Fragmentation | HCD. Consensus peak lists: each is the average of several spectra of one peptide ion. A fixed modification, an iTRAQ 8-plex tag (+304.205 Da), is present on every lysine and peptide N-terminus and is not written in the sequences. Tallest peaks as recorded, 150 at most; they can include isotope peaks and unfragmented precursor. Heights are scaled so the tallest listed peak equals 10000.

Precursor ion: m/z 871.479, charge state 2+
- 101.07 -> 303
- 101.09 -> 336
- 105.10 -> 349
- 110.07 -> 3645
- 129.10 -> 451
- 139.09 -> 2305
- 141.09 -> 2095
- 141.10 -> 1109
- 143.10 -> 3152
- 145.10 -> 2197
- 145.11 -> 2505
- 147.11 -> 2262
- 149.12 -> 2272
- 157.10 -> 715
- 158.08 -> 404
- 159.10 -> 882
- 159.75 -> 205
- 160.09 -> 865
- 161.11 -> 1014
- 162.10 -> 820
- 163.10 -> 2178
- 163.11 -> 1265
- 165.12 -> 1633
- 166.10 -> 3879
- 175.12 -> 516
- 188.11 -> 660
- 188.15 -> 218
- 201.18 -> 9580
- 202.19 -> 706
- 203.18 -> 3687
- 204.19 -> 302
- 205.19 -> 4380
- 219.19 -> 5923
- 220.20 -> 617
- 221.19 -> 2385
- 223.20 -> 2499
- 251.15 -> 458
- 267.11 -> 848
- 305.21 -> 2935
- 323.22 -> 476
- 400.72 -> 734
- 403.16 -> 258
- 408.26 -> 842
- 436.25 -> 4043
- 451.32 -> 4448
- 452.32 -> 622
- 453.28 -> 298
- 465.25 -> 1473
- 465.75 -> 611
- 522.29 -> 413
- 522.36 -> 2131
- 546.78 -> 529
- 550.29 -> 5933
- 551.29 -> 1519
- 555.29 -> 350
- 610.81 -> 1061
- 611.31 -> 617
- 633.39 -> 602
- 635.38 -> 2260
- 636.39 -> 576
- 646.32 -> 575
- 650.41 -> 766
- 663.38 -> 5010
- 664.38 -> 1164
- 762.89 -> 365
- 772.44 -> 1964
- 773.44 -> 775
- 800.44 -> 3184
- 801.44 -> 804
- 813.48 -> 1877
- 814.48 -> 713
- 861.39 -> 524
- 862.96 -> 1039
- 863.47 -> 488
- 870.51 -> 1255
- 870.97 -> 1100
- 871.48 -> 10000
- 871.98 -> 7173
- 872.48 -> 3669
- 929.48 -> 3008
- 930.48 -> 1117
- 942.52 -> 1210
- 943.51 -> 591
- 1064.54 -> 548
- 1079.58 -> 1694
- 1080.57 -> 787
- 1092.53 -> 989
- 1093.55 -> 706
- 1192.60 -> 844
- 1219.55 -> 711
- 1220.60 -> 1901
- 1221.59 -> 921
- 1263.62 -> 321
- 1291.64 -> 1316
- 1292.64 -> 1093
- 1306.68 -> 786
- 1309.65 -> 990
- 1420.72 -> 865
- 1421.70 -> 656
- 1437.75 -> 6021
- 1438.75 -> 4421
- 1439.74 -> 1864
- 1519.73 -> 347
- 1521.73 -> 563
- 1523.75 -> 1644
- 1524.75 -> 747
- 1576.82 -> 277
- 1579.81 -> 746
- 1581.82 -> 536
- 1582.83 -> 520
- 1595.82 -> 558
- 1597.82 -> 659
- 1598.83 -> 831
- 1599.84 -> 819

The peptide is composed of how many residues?
Number of residues: 9.

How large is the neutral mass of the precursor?
Take the m/z, subtract 1.00728, multiply what remains by 2, and you get 1740.943 Da.

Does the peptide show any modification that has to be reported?
No, there is none to report.

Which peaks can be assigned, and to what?
precursor^2+ = 871.48 | precursor^2+ iso1 = 871.98 | b2 = 550.29 | b3 = 663.38 | y1 = 451.32 | b1 = 436.25 | precursor^2+ iso2 = 872.48 | Imm-H = 110.07 | b4 = 800.44 | b5 = 929.48 | intact tag = 305.21 | a3 = 635.38 | y2 = 522.36 | a4 = 772.44 | b7 = 1220.60 | y4 = 813.48 | y6 = 1079.58 | b2 iso1 = 551.29 | b5^2+ = 465.25 | b8 = 1291.64 | y5 = 942.52 | b3 iso1 = 664.38 | b5 iso1 = 930.48 | b8 iso1 = 1292.64 | b7^2+ = 610.81 | precursor-NH3^2+ = 862.96 | b6 = 1092.53 | b7 iso1 = 1221.59 | a7 = 1192.60 | a1 = 408.26 | b4 iso1 = 801.44 | y6 iso1 = 1080.57 | a4 iso1 = 773.44 | y3 = 650.41 | b4^2+ = 400.72 | y4 iso1 = 814.48 | b6 iso1 = 1093.55 | y1 iso1 = 452.32 | b7^2+ iso1 = 611.31 | b5^2+ iso1 = 465.75 | y3-NH3 = 633.39 | y5 iso1 = 943.51 | a3 iso1 = 636.39 | b8^2+ = 646.32 | a6 = 1064.54 | b6^2+ = 546.78 | precursor-NH3^2+ iso1 = 863.47 | Imm-Q = 101.07

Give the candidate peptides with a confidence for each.
MNLHEYQAK
P(correct): 0.99

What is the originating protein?
Succinate--CoA ligase [ADP-forming] subunit beta (sucC, P0A836), residues 1 to 9.

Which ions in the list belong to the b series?
b1, b2, b3, b4, b5, b6, b7 and b8.

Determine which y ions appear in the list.
y1, y2, y3, y4, y5 and y6.